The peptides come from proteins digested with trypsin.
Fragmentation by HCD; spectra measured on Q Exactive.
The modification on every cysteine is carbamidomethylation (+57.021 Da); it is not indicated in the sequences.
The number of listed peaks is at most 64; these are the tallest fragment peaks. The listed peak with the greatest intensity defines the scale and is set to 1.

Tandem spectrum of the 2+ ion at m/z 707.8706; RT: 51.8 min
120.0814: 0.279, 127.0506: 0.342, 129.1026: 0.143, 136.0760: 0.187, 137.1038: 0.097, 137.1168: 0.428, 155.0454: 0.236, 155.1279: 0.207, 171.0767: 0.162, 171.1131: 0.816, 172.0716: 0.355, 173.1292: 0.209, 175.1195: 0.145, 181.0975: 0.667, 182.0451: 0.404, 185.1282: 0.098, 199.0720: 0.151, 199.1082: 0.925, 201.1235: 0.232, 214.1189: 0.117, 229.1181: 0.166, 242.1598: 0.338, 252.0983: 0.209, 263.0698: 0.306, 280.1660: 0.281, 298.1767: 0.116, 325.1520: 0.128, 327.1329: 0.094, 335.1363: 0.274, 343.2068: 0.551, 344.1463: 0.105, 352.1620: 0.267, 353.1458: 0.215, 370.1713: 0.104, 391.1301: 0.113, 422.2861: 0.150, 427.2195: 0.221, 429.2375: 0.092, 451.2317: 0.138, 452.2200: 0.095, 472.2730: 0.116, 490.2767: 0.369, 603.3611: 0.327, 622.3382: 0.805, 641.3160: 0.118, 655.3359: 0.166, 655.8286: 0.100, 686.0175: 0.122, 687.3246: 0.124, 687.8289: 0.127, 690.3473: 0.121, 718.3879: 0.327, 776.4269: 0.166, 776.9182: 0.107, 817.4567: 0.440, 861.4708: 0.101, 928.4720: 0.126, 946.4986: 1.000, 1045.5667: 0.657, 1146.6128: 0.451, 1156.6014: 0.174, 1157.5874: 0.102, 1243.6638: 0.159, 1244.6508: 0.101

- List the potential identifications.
  * GNPTVEVDLFTSK[Label:13C(6)15N(2)] (99%)

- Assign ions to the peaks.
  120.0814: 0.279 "imm(F)", 127.0506: 0.342 "unknown", 129.1026: 0.143 "unknown", 136.0760: 0.187 "unknown", 137.1038: 0.097 "unknown", 137.1168: 0.428 "y1-H2O", 155.0454: 0.236 "b2-NH3", 155.1279: 0.207 "y1", 171.0767: 0.162 "unknown", 171.1131: 0.816 "int. PT-CO", 172.0716: 0.355 "b2", 173.1292: 0.209 "int. TV-CO", 175.1195: 0.145 "unknown", 181.0975: 0.667 "int. PT-H2O", 182.0451: 0.404 "unknown", 185.1282: 0.098 "unknown", 199.0720: 0.151 "unknown", 199.1082: 0.925 "int. PT", 201.1235: 0.232 "int. TV", 214.1189: 0.117 "unknown", 229.1181: 0.166 "int. VE", 242.1598: 0.338 "y2", 252.0983: 0.209 "b3-NH3", 263.0698: 0.306 "unknown", 280.1660: 0.281 "int. PTV-H2O", 298.1767: 0.116 "int. PTV", 325.1520: 0.128 "unknown", 327.1329: 0.094 "unknown", 335.1363: 0.274 "unknown", 343.2068: 0.551 "y3", 344.1463: 0.105 "int. EVD", 352.1620: 0.267 "b4-H2O", 353.1458: 0.215 "b4-NH3", 370.1713: 0.104 "b4", 391.1301: 0.113 "unknown", 422.2861: 0.150 "unknown", 427.2195: 0.221 "int. PTVE", 429.2375: 0.092 "int. TVEV", 451.2317: 0.138 "b5-H2O", 452.2200: 0.095 "unknown", 472.2730: 0.116 "unknown", 490.2767: 0.369 "y4", 603.3611: 0.327 "y5", 622.3382: 0.805 "y11(2+)", 641.3160: 0.118 "int. PTVEVD", 655.3359: 0.166 "unknown", 655.8286: 0.100 "unknown", 686.0175: 0.122 "unknown", 687.3246: 0.124 "unknown", 687.8289: 0.127 "unknown", 690.3473: 0.121 "unknown", 718.3879: 0.327 "y6", 776.4269: 0.166 "unknown", 776.9182: 0.107 "unknown", 817.4567: 0.440 "y7", 861.4708: 0.101 "unknown", 928.4720: 0.126 "unknown", 946.4986: 1.000 "y8", 1045.5667: 0.657 "y9", 1146.6128: 0.451 "y10", 1156.6014: 0.174 "unknown", 1157.5874: 0.102 "unknown", 1243.6638: 0.159 "y11", 1244.6508: 0.101 "unknown"

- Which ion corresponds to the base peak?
  m/z 946.4986 corresponds to y8, i.e. the last 8 residues (EVDLFTSK), charge 1+.